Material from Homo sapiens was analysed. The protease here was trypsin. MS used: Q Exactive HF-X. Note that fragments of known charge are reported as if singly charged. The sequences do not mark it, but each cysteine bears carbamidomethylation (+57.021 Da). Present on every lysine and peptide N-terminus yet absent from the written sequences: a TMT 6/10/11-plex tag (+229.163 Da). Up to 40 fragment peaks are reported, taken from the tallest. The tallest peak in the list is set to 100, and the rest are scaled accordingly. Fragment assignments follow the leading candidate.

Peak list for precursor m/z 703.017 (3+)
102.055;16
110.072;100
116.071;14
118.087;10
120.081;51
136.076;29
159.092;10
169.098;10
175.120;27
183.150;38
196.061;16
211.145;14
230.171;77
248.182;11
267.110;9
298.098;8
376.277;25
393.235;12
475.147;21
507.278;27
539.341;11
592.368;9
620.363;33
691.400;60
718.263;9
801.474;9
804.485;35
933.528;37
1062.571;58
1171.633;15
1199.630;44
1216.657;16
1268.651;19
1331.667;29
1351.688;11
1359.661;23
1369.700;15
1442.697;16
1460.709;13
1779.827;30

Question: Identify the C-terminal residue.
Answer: Valine, written V.

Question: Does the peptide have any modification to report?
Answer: No modifications to list.

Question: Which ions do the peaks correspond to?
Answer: y1+ +V at 118.087; b1+ +Y at 393.235; b2+ +N at 507.278; b3+ +L at 620.363; b4+ +A at 691.400; b5+ +I at 804.485; b6+ +E at 933.528; b7+ +E at 1062.571; b8+ +H at 1199.630; b9+ +C at 1359.661; b10+ +T at 1460.709; b13+ +FGD at 1779.827; b10-H2O+ at 1442.697; a3+ at 592.368; a8+ at 1171.633; a9+ at 1331.667; int. PI-CO at 183.150; int. PI at 211.145; int. EH at 267.110; int. HC at 298.098; immonium E at 102.055; immonium H at 110.072; immonium F at 120.081; immonium Y at 136.076; whole tag at 230.171

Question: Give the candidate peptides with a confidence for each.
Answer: YNLAIEEHCTFGDPIV
Estimated confidence: 0.99